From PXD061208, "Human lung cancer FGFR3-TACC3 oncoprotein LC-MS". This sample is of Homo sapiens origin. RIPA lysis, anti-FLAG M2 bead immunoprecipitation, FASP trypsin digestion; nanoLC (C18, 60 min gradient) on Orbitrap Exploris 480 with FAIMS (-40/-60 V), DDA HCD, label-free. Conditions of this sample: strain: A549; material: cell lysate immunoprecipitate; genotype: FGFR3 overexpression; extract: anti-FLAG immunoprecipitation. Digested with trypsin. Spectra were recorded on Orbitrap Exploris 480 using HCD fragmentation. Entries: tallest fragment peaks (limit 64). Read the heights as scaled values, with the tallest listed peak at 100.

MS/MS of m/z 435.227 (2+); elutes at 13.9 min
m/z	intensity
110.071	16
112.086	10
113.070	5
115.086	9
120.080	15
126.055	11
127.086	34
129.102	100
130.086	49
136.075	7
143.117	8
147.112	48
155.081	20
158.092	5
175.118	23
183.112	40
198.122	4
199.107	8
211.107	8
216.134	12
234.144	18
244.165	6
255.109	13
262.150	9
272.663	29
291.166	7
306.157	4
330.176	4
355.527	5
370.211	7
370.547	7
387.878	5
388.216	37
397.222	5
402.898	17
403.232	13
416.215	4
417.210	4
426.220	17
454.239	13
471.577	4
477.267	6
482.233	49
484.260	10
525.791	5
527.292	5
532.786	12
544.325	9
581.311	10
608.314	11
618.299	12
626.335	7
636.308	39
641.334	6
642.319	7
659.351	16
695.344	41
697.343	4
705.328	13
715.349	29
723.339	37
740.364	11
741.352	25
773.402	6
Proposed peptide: [-18.0106]-EVDRPGSK (75%); alternatively none of these (25%)
Measured neutral mass: 868.439 Da
Ions assigned:
Imm-R-NH3	112.09
internal-PG-CO	127.09
y1-H2O+	129.10
y1-NH3+	130.09
y1+	147.11
internal-PG	155.08
a2+	183.11
b2+	211.11
y2-H2O+	216.13
y2+	234.14
y5++	272.66
y3+	291.17
y6++	330.18
y4-H2O+	370.21
y4+	388.22
parent-H2O++	426.22
a4+	454.24
b4+	482.23
y5-NH3+	527.29
a6+	608.31
b6-H2O+	618.30
b6+	636.31
y6-H2O+	641.33
y6-NH3+	642.32
y6+	659.35
a7+	695.34
b7-H2O+	705.33
b7+	723.34